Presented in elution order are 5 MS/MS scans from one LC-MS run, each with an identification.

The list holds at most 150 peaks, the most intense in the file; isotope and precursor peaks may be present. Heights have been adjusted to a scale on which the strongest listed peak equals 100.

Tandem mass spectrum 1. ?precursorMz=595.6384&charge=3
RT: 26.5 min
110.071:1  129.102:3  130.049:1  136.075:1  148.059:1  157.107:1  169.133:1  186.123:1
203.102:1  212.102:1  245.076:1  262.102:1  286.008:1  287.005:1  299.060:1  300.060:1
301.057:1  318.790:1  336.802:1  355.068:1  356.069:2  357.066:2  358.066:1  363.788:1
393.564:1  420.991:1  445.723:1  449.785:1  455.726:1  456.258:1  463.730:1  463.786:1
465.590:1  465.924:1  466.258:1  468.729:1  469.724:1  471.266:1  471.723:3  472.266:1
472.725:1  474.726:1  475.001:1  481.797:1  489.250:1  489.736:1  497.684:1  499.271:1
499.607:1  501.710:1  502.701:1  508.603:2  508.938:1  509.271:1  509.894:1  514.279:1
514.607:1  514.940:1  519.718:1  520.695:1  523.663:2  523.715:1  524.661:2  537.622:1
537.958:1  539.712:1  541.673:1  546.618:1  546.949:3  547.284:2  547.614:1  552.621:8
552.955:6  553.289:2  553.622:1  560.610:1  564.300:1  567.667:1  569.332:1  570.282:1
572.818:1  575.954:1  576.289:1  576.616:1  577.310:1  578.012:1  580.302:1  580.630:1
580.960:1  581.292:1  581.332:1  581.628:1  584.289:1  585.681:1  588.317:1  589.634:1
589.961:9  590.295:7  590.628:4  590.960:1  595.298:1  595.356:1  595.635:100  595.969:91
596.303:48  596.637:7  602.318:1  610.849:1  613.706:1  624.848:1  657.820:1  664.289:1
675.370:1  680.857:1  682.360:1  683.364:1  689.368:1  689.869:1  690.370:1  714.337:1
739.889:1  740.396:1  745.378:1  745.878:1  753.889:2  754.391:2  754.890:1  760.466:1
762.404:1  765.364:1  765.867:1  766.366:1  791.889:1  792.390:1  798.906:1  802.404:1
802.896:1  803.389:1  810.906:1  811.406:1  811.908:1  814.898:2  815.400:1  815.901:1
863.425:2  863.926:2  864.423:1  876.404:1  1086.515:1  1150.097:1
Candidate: RVTNPNARLRSEENE
Estimated probability: 0.90
Formula: C71H121N27O27
Precursor mass error: +0.5 ppm
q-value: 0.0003
Taxon: Homo sapiens
Residues the ladder does not order: T3-N4, P5-N6, A7-R8, L9-E13
Peak labels: 148.059 [y1], 262.102 [y2], 876.404 [y7], 657.820 [y11 2+], 765.364 [y13 2+], 814.898 [y14 2+], 471.266 [b4], 682.360 [b6], 762.404 [b13 2+], 130.049 [y1-H2O], 245.076 [y2-NH3], 1086.515 [y9-NH3], 581.332 [b10-NH3 2+], 624.848 [b11-NH3 2+], 689.368 [b12-NH3 2+], 753.889 [b13-NH3 2+], 810.906 [b14-NH3 2+], 589.634 [parent-H2O 3+], 589.961 [parent-NH3 3+], 595.635 [parent 3+], 472.266 [b4 isotope], 590.295 [parent-NH3 3+ isotope], 590.628 [parent-NH3 3+ 2nd isotope], 590.960 [parent-NH3 3+ 3rd isotope], 595.969 [parent 3+ isotope], 596.303 [parent 3+ 2nd isotope], 596.637 [parent 3+ 3rd isotope], 689.869 [b12-NH3 2+ isotope], 690.370 [b12-NH3 2+ 2nd isotope], 754.391 [b13-NH3 2+ isotope], 754.890 [b13-NH3 2+ 2nd isotope], 765.867 [y13 2+ isotope], 766.366 [y13 2+ 2nd isotope], 811.406 [b14-NH3 2+ isotope], 811.908 [b14-NH3 2+ 2nd isotope], 815.400 [y14 2+ isotope], 815.901 [y14 2+ 2nd isotope]

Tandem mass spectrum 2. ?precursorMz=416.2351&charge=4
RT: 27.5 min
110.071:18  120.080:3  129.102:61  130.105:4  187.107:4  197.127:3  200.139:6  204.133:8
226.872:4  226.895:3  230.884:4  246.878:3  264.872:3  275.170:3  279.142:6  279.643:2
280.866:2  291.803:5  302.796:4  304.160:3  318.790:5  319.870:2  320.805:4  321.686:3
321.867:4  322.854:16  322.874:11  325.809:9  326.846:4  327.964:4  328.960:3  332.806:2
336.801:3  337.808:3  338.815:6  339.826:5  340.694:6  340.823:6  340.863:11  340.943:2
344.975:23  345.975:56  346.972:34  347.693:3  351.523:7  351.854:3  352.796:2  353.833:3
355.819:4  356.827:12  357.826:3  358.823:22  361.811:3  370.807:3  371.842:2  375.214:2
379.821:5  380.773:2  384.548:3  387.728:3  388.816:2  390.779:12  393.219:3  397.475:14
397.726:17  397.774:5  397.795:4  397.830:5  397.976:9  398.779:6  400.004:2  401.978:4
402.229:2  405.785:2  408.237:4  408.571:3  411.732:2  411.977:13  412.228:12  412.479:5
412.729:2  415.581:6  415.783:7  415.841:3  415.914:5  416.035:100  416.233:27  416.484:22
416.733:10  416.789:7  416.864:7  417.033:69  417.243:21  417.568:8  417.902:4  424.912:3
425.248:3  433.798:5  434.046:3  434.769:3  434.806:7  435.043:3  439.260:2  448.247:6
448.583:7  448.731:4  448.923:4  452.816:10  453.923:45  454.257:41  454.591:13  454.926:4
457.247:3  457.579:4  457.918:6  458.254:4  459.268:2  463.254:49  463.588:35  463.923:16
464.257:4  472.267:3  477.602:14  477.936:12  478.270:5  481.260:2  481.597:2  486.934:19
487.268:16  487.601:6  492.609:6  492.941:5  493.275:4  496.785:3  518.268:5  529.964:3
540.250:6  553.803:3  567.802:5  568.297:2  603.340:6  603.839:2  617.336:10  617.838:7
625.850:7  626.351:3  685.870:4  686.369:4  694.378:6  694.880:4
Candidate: DRERIPERVVHAKG
Estimated probability: 0.99
Formula: C70H120N26O21
Precursor mass error: -0.5 ppm
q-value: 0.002
Residues the ladder does not order: D1-R4, P6-E7, K13-G14
Peak labels: 204.133 [y2], 275.170 [y3], 412.228 [y4], 496.785 [y9 2+], 279.142 [b4 2+], 448.731 [b7 2+], 351.523 [b8 3+], 384.548 [b9 3+], 625.850 [b10 2+], 694.378 [b11 2+], 463.254 [b11 3+], 486.934 [b12 3+], 187.107 [y2-NH3], 540.250 [b4-NH3], 518.268 [b8-NH3 2+], 567.802 [b9-NH3 2+], 617.336 [b10-NH3 2+], 685.870 [b11-NH3 2+], 411.732 [parent-H2O 4+], 411.977 [parent-NH3 4+], 416.233 [parent 4+], 110.071 [immonium H], 279.643 [b4 2+ isotope], 351.854 [b8 3+ isotope], 416.484 [parent 4+ isotope], 416.733 [parent 4+ 2nd isotope], 463.588 [b11 3+ isotope], 463.923 [b11 3+ 2nd isotope], 464.257 [b11 3+ 3rd isotope], 487.268 [b12 3+ isotope], 487.601 [b12 3+ 2nd isotope], 617.838 [b10-NH3 2+ isotope], 626.351 [b10 2+ isotope], 686.369 [b11-NH3 2+ isotope], 694.880 [b11 2+ isotope]

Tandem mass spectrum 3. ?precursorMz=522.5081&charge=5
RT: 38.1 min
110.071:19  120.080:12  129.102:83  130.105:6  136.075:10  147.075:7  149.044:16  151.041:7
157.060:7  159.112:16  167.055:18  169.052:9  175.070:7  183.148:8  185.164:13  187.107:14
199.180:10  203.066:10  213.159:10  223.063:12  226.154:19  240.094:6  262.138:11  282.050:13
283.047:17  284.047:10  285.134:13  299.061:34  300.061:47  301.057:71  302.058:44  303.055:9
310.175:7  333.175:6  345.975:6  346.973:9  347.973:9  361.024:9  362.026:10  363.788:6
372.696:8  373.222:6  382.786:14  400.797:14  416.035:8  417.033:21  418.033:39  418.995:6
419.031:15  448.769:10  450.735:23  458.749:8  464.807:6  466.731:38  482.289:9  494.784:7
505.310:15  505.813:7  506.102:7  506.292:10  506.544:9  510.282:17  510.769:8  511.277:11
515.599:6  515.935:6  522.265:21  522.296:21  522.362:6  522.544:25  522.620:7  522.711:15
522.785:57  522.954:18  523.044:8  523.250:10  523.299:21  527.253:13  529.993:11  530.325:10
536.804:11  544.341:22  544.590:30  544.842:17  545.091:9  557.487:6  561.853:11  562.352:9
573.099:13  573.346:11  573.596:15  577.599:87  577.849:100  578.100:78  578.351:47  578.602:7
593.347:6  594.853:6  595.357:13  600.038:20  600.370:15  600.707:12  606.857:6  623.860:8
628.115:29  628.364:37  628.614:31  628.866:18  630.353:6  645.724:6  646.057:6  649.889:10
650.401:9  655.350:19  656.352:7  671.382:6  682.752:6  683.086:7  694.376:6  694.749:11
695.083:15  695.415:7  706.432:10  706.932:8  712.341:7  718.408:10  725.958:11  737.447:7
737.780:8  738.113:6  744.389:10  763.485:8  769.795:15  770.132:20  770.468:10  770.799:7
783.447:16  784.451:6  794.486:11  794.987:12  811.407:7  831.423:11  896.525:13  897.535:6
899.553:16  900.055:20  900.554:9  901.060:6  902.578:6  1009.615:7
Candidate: VSDPKFHPLHSKIIIIKKGHAKD
Estimated probability: 0.99
Formula: C121H198N34O30
Precursor mass error: +1.1 ppm
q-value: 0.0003
Taxon: Homo sapiens
Residues the ladder does not order: V1-S2, K5-F6, P8-L9, S11-I13, G19-H20, K22-D23
Peak labels: 262.138 [y2], 333.175 [y3], 527.253 [y5], 655.350 [y6], 783.447 [y7], 896.525 [y8], 448.769 [y8 2+], 1009.615 [y9], 505.310 [y9 2+], 561.853 [y10 2+], 725.958 [y13 2+], 794.486 [y14 2+], 529.993 [y14 3+], 899.553 [y16 2+], 600.038 [y16 3+], 645.724 [y17 3+], 737.447 [y19 3+], 769.795 [y20 3+], 187.107 [b2], 811.407 [b7], 511.277 [b9 2+], 694.749 [b18 3+], 159.112 [a2], 110.071 [immonium H], 120.080 [immonium F], 505.813 [y9 2+ isotope], 530.325 [y14 3+ isotope], 562.352 [y10 2+ isotope], 600.370 [y16 3+ isotope], 600.707 [y16 3+ 2nd isotope], 646.057 [y17 3+ isotope], 656.352 [y6 isotope], 695.083 [b18 3+ isotope], 695.415 [b18 3+ 2nd isotope], 737.780 [y19 3+ isotope], 738.113 [y19 3+ 2nd isotope], 770.132 [y20 3+ isotope], 770.468 [y20 3+ 2nd isotope], 770.799 [y20 3+ 3rd isotope], 784.451 [y7 isotope], 794.987 [y14 2+ isotope], 897.535 [y8 isotope], 900.055 [y16 2+ isotope], 900.554 [y16 2+ 2nd isotope], 901.060 [y16 2+ 3rd isotope]

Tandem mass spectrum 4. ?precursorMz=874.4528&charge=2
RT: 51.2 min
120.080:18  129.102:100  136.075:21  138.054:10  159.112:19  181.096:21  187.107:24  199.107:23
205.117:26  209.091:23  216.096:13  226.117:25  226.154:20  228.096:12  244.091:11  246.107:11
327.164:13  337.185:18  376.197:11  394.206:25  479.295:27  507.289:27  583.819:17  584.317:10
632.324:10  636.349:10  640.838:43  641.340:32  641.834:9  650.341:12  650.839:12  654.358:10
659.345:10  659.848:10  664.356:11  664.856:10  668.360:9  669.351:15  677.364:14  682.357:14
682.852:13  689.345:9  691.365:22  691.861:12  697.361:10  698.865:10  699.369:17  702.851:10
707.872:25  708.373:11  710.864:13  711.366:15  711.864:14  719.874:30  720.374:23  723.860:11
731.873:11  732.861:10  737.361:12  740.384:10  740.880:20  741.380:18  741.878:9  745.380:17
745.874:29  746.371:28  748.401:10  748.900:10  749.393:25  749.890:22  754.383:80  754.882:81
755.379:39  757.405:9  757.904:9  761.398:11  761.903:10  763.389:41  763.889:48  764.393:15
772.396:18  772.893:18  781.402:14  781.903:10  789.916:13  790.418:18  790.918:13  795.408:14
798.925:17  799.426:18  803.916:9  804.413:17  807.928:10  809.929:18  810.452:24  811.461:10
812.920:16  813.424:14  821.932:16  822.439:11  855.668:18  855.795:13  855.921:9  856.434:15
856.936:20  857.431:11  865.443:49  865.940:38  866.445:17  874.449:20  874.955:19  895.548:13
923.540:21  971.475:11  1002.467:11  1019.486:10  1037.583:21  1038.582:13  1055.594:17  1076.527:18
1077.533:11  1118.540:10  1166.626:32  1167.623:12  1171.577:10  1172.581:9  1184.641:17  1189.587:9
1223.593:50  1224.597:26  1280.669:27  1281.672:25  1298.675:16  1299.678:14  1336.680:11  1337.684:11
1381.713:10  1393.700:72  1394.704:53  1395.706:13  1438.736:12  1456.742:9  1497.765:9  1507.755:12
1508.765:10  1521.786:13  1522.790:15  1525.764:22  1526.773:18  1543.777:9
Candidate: EPKGIFRINENTGSVS
Estimated probability: 0.99
Formula: C75H122N22O26
Precursor mass error: +0.6 ppm
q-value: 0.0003
Taxon: Homo sapiens
Residues the ladder does not order: R7-N9, T12-G13
Peak labels: 205.117 [y2], 1076.527 [y10], 1223.593 [y11], 1336.680 [y12], 1393.700 [y13], 697.361 [y13 2+], 1521.786 [y14], 761.398 [y14 2+], 809.929 [y15 2+], 1055.594 [b9], 1184.641 [b10], 1298.675 [b11], 1456.742 [b13], 1543.777 [b14], 772.396 [b14 2+], 821.932 [b15 2+], 187.107 [y2-H2O], 209.091 [b2-H2O], 337.185 [b3-H2O], 394.206 [b4-H2O], 507.289 [b5-H2O], 654.358 [b6-H2O], 810.452 [b7-H2O], 923.540 [b8-H2O], 1037.583 [b9-H2O], 1166.626 [b10-H2O], 583.819 [b10-H2O 2+], 1280.669 [b11-H2O], 640.838 [b11-H2O 2+], 1381.713 [b12-H2O], 691.365 [b12-H2O 2+], 1438.736 [b13-H2O], 719.874 [b13-H2O 2+], 1525.764 [b14-H2O], 763.389 [b14-H2O 2+], 763.889 [b14-NH3 2+], 812.920 [b15-H2O 2+], 199.107 [a2], 865.443 [parent-H2O 2+], 874.449 [parent 2+], 216.096 [internal-NT], 226.154 [internal-PK], 228.096 [internal-TGS-H2O], 244.091 [internal-NE], 246.107 [internal-TGS], 120.080 [immonium F], 584.317 [b10-H2O 2+ isotope], 641.340 [b11-H2O 2+ isotope], 691.861 [b12-H2O 2+ isotope], 720.374 [b13-H2O 2+ isotope], 761.903 [y14 2+ isotope], 764.393 [b14-NH3 2+ isotope], 772.893 [b14 2+ isotope], 811.461 [b7-H2O isotope], 813.424 [b15-H2O 2+ isotope], 822.439 [b15 2+ isotope], 865.940 [parent-H2O 2+ isotope], 866.445 [parent-H2O 2+ 2nd isotope], 874.955 [parent 2+ isotope], 1038.582 [b9-H2O isotope], 1077.533 [y10 isotope], 1167.623 [b10-H2O isotope], 1224.597 [y11 isotope], 1281.672 [b11-H2O isotope], 1299.678 [b11 isotope], 1337.684 [y12 isotope], 1394.704 [y13 isotope], 1395.706 [y13 2nd isotope], 1522.790 [y14 isotope], 1526.773 [b14-H2O isotope]

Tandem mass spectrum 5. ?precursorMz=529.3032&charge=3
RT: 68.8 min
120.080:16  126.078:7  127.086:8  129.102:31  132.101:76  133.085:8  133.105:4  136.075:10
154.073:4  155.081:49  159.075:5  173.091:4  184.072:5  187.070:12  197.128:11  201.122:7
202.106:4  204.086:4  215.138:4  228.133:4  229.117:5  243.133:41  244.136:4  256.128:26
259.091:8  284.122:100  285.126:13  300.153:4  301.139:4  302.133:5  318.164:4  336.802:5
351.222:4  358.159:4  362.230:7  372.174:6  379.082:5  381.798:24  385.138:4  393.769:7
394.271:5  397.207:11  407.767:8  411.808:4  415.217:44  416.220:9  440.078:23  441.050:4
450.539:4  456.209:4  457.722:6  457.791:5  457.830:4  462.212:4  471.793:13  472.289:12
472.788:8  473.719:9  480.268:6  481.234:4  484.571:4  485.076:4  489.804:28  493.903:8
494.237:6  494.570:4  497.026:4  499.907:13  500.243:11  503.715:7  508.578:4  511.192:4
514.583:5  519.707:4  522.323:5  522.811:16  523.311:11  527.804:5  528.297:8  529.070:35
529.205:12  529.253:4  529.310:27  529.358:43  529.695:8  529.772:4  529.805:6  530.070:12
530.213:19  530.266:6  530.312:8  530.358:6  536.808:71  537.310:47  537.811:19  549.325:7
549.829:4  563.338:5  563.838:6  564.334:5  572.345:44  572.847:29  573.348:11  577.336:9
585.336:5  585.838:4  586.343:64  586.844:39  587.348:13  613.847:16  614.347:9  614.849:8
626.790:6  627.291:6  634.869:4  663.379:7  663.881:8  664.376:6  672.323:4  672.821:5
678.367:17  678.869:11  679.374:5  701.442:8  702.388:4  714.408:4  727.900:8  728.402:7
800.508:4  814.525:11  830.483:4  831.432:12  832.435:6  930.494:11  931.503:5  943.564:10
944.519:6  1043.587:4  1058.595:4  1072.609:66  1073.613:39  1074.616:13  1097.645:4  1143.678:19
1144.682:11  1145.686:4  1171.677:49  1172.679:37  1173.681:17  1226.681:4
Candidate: KIGRFVIEEVPGEL
Estimated probability: 0.99
Formula: C73H120N18O21
Precursor mass error: +0.1 ppm
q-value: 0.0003
Residues the ladder does not order: K1-V6
Peak labels: 132.101 [y1], 318.164 [y3], 415.217 [y4], 701.442 [b6], 351.222 [b6 2+], 814.525 [b7], 407.767 [b7 2+], 943.564 [b8], 1072.609 [b9], 536.808 [b9 2+], 1171.677 [b10], 586.343 [b10 2+], 634.869 [b11 2+], 663.379 [b12 2+], 727.900 [b13 2+], 243.133 [y2-H2O], 300.153 [y3-H2O], 397.207 [y4-H2O], 577.336 [b10-H2O 2+], 1143.678 [a10], 284.122 [internal-PGE], 358.159 [internal-EEV], 372.174 [internal-IEE], 120.080 [immonium F], 133.105 [y1 isotope], 244.136 [y2-H2O isotope], 285.126 [internal-PGE isotope], 416.220 [y4 isotope], 537.310 [b9 2+ isotope], 537.811 [b9 2+ 2nd isotope], 586.844 [b10 2+ isotope], 587.348 [b10 2+ 2nd isotope], 663.881 [b12 2+ isotope], 728.402 [b13 2+ isotope], 1073.613 [b9 isotope], 1074.616 [b9 2nd isotope], 1144.682 [a10 isotope], 1145.686 [a10 2nd isotope], 1172.679 [b10 isotope], 1173.681 [b10 2nd isotope]

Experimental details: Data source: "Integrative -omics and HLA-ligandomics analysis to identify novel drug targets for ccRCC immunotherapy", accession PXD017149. Sample species: Homo sapiens. HLA class I (W6/32) and class II (Tü39, L243) peptide complexes immunoaffinity purified from tissue; peptides analysed by reversed-phase nanoLC-MS/MS on LTQ Orbitrap, five technical replicates per sample; Proteome Discoverer search, unspecific cleavage, 5% FDR. Sample details: material: tumor tissue; clinical group: clear cell renal cell carcinoma; extract: HLA class II peptides (Tü39 and L243 immunoprecipitation). No protease step here; the peptides were measured undigested. How were the spectra acquired? On LTQ Orbitrap, using HCD.